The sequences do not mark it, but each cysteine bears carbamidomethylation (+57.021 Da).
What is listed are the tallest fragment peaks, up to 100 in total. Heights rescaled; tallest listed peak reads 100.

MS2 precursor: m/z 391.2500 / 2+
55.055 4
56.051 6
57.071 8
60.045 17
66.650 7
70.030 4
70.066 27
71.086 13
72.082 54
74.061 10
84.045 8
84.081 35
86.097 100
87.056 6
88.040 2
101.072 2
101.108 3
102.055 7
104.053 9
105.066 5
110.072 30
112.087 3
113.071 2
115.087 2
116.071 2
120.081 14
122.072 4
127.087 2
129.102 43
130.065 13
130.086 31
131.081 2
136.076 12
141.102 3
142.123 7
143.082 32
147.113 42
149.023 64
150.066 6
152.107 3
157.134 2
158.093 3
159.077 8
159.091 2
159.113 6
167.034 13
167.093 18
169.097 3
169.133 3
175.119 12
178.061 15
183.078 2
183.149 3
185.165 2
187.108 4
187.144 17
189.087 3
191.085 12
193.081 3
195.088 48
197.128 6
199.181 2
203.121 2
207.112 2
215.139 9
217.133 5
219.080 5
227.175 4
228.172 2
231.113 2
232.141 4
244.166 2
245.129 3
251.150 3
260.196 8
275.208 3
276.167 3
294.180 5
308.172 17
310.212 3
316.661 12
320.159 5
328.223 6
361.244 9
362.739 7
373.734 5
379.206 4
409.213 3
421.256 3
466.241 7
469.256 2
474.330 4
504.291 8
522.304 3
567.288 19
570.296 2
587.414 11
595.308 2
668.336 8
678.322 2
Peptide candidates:
1) GHLITLK (99%)
Formula: C36H64N10O9
Error: -0.4 ppm
Intensity explained: 43%
From protein: DNA repair protein (MXAN_3572, Q1D6G1)
Residues: 564-570
Taxon: Myxococcus xanthus
Neutral mass: 780.485 Da
Residues whose order the peaks leave open: none
Fragment ions: 147.113 [y1+ +K] | 260.196 [y2+ +L] | 361.244 [y3+ +T] | 474.330 [y4+ +I] | 587.414 [y5+ +L] | 362.739 [y6++ +H] | 195.088 [b2+ +GH] | 308.172 [b3+ +L] | 421.256 [b4+ +I] | 522.304 [b5+ +T] | 129.102 [y1-H2O+] | 130.086 [y1-NH3+] | 504.291 [b5-H2O+] | 167.093 [a2+] | 310.212 [int(LIT-H2O)] | 328.223 [int(LIT)] | 74.061 [Imm-T] | 84.081 [Imm-K-NH3] | 86.097 [Imm-L/I] | 101.108 [Imm-K] | 110.072 [Imm-H]
Apparently also in the isolation window: LTTSFGR/2 at m/z 391.21, with 175.119 [y1+] | 215.139 [b2+] | 232.141 [y2+] | 379.206 [y3+] | 466.241 [y4+] | 567.288 [y5+] | 668.336 [y6+]

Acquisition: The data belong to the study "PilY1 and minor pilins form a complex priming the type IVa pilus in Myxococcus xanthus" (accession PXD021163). Sample species: Myxococcus xanthus DK 1622. Conditions of this sample: strain: DK1622 derivative. The digesting enzyme was trypsin. Instrument | Q Exactive.